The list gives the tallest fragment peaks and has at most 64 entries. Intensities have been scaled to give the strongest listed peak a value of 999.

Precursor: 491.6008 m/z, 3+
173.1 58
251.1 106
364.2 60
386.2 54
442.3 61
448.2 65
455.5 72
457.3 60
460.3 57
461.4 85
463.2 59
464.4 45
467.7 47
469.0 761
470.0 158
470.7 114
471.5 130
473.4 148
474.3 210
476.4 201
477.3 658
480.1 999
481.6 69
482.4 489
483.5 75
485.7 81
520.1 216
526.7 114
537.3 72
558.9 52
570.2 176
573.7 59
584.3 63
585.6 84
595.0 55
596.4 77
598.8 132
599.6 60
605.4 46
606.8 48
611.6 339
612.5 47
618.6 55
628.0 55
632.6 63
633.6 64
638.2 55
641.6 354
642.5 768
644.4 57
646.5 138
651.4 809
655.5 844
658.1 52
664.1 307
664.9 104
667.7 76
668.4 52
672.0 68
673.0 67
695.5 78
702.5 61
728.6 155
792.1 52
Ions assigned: y7++ = 469.0; y8++ +D = 526.7; y9++ +S = 570.2; y10++ +Y = 651.4; b4 = 537.3; b7++ +FIR = 477.3; b8++ +Y = 558.9; b10++ +PI = 664.1; y4 or b4-NH3 = 520.1; p-H2O+++ = 485.7
Proposed sequence: (+43.01)-KYSDFIRYPIK - 50% / K(+43.01)YSDFIRYPIK - 35% / anything else - 15%
Too few site-determining ions to place the modification firmly.
Protein: Chaperone protein HtpG (htpG, P46208)
Residues: 197-207
Organism: Bacillus subtilis

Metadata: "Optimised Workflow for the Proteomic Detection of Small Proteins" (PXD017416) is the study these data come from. The sample originates from Bacillus subtilis subsp. subtilis str. 168. Cells sonicated; optional small-protein enrichment on 8.5 nm pore styrene-divinylbenzene resin; TCEP/iodoacetamide; digestion with trypsin, Lys-C or Arg-C (RapiGest in main experiment); C18 tips; nanoLC C18 20 cm; top20 CID on Orbitrap Elite or top10 HCD on Q Exactive. Conditions of this sample: strain: 168 trp+; material: cells; extract: Lys-C digest; method: LTQ Orbitrap Elite, CID. Proteolysis was carried out with trypsin. MS2 fragmentation method: CID. The fragment scans are low resolution (about ±0.5 m/z).